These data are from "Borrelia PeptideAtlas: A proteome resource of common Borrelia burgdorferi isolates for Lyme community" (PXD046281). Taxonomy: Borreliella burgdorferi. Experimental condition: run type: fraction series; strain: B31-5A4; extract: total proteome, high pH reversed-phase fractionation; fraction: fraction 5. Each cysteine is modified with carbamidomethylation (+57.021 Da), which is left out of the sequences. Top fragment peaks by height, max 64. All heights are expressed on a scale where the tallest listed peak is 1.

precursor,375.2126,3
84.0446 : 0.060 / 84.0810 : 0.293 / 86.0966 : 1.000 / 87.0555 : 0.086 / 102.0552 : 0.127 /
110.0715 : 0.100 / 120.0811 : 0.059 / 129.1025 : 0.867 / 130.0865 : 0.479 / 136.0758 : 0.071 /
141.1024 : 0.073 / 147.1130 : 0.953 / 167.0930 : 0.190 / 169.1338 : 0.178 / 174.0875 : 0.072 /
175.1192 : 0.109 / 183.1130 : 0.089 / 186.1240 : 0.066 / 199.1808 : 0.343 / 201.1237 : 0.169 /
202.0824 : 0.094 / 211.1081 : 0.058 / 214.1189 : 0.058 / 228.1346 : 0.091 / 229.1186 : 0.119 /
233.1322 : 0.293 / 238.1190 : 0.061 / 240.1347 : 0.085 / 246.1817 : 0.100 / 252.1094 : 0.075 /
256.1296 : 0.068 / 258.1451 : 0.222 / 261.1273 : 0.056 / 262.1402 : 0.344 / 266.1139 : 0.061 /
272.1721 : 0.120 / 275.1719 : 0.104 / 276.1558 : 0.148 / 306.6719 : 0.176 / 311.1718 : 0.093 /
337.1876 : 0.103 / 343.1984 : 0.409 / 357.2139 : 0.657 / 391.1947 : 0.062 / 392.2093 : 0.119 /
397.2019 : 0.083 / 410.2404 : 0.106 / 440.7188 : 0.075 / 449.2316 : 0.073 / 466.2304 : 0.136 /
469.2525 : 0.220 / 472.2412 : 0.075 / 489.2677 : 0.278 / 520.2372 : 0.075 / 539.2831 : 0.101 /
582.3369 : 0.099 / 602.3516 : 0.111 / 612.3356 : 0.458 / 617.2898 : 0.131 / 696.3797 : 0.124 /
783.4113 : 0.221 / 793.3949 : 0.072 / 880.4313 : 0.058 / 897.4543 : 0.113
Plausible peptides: {"LLS(ph)KIN(deam)NLK": 0.65, "LLS(ph)KINN(deam)LK": 0.25}
Observed mass: 1122.616 Da
Interpreted peaks (first sequence): {"147.11": "y1", "489.27": "y4", "602.35": "y5", "897.45": "y7", "449.23": "y7^2", "129.10": "y1-H2O", "130.09": "y1-NH3", "357.21": "y3-NH3", "472.24": "y4-NH3", "199.18": "a2", "84.08": "imm. K-NH3", "86.10": "imm. L/I", "87.06": "imm. N"}